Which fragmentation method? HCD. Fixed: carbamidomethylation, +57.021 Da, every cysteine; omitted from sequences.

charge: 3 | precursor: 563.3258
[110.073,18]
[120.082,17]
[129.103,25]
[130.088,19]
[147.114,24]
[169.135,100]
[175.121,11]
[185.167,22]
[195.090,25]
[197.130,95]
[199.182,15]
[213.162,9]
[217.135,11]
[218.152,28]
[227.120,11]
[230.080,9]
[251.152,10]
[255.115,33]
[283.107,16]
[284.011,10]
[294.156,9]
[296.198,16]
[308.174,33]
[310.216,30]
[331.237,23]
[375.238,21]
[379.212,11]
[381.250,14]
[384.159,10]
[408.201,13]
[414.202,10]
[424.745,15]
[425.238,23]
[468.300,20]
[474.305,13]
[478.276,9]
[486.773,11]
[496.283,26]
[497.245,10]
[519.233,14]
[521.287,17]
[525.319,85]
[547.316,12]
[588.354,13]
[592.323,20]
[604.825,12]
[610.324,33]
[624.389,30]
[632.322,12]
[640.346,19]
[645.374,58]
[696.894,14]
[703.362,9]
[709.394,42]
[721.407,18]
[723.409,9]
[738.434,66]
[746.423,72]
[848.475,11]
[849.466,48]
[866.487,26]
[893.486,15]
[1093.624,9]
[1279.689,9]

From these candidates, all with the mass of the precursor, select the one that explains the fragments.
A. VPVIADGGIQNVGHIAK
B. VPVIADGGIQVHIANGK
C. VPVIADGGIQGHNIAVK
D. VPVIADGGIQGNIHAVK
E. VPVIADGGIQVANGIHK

A, peptide VPVIADGGIQNVGHIAK. The b and y ion matches total 18 for A, 13 for B, 13 for C, 13 for D and 13 for E.

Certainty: 99%
Annotated peaks:
* 169.135 = a2
* 197.130 = b2
* 525.319 = y5
* 746.423 = y15^2
* 738.434 = y7
* 849.466 = y8-NH3
* 709.394 = b8
* 308.174 = internal GHI
* 624.389 = y6
* 310.216 = internal PVI
* 218.152 = y2
* 496.283 = internal PVIAD
* 866.487 = y8
* 129.103 = y1-H2O
* 195.090 = internal GH
* 147.114 = y1
* 425.238 = y8-NH3^2
* 331.237 = y3
* 185.167 = internal VI-CO
* 468.300 = y4
* 130.088 = y1-NH3
* 640.346 = y13^2
* 110.073 = immonium H
* 721.407 = y7-NH3
* 296.198 = b3
* 696.894 = y14^2
* 408.201 = internal NVGH
* 604.825 = y12^2
* 547.316 = y11^2
* 379.212 = internal GHIA
* 251.152 = internal HI
* 230.080 = internal DGG
* 1279.689 = y13
* 294.156 = internal VGH
* 1093.624 = y11
* 213.162 = internal VI